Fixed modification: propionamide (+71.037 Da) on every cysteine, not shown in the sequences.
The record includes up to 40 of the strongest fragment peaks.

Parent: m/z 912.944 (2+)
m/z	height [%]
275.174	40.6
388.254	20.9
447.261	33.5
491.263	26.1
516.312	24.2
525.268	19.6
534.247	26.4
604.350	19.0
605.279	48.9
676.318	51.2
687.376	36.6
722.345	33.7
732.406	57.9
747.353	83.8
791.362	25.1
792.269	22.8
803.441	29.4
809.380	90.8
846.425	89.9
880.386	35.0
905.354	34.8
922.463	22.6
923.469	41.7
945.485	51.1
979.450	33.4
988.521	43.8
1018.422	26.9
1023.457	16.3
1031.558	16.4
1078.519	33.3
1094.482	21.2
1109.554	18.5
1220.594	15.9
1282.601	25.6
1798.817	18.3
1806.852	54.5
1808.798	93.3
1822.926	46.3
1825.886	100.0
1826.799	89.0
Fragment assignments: y4 (534.247), y5 +A (605.279), y6 +A (676.318), y7 +A (747.353), y8 +V (846.425), y9 +V (945.485), y11 +CY (1282.601), b7 (880.386), b8 +V (979.450), b9 +V (1078.519), b11 +AA (1220.594), b5-H2O (525.268)
Peptide: AIETQCYVVAAAQCGR
Match confidence: highly likely
Mods: only the fixed ones; Molecular formula: C76H125N23O25S2; Calculated monoisotopic mass: 1823.8658 Da; Intensity explained: 32%; Bond coverage: 7 of 15; Observed mass: 1823.873 Da; Order not shown by the fragments: A1-Q5, C6-Y7, Q13-R16

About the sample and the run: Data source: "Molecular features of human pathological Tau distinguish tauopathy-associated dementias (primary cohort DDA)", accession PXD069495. The sample material stems from Homo sapiens. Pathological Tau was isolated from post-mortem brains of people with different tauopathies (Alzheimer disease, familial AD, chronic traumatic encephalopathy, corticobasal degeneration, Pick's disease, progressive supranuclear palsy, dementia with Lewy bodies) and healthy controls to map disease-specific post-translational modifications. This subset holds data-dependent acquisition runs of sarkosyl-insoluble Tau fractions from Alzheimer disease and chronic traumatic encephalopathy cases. The protein sample was treated with trypsin for digestion. Spectrometer: timsTOF Pro.